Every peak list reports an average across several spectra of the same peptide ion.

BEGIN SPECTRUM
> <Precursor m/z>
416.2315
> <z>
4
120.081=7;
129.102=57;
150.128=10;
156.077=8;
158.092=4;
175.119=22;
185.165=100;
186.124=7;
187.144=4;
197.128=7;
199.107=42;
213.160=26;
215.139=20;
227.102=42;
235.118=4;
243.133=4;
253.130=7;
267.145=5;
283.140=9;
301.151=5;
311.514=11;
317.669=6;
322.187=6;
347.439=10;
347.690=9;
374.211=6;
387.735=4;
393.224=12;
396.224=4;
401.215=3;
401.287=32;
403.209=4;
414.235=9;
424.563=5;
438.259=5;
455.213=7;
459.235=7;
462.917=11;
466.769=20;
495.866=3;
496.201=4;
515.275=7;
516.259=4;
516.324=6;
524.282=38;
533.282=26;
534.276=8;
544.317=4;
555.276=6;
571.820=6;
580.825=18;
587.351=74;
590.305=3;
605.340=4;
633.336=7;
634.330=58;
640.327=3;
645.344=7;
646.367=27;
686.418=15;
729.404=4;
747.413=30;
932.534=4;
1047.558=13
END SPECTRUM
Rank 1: VLPELNGKLTGM[+15.9949]AFR (90%)
PTMs: oxidation on M12; Molecular formula: C74H124N20O21S; Calculated mass: 1660.8971 Da; Matched intensity: 31%; Source protein: Glyceraldehyde-3-phosphate dehydrogenase A (gapA, P0A9B2); Protein positions: 218-232
Peak assignments: immonium F = 120.081; y1-NH3 = 158.092; y1 = 175.119; a2 = 185.165; b2 = 213.160; y2 = 322.187; y3 = 393.224; y5-CH4SO = 533.282; y6-CH4SO = 634.330; y7-CH4SO = 747.413; y9-CH4SO = 932.534

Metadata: The sample derives from Escherichia coli. Note that fragmentation was by HCD.